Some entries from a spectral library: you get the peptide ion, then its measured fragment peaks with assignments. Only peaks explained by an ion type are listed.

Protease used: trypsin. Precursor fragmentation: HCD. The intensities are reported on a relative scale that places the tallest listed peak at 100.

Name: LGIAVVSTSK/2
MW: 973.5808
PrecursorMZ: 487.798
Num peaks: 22
72.081 11 imm(V)
74.061 7 imm(T)
84.081 5 imm(K-17)
86.097 100 imm(L/I)
129.102 7 y1-18
143.118 7 a2
147.113 3 y1
157.134 4 IA-28 internal
171.113 12 b2
185.129 5 IA internal
234.145 5 y2
242.150 4 GIA internal
284.197 7 b3
335.193 4 y3
341.219 3 GIAV internal
355.234 3 b4
422.225 10 y4
521.293 10 y5
620.362 11 y6
691.398 18 y7
804.480 3 y8
861.505 7 y9
Assignment confidence: high

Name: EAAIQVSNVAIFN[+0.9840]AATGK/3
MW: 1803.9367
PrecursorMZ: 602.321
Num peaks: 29
129.102 16 y1-18
147.113 8 y1
157.134 13 AI-28 internal
173.092 12 a2
185.129 9 AI internal
201.087 12 b2
202.082 8 SN internal
204.134 13 y2
242.149 8 IQ internal
272.124 14 b3
301.150 8 VSN internal
305.182 25 y3
355.180 10 y7^2+
367.197 15 b4-18
376.219 17 y4
385.209 9 b4
447.257 29 y5
495.254 11 b5-18
513.266 13 b5
562.283 66 y6
594.325 16 b6-18
612.331 11 b6
709.351 100 y7
795.401 10 b8-18
813.408 18 b8
822.430 49 y8
893.472 41 y9
912.481 13 b9
983.513 13 b10
Assignment confidence: high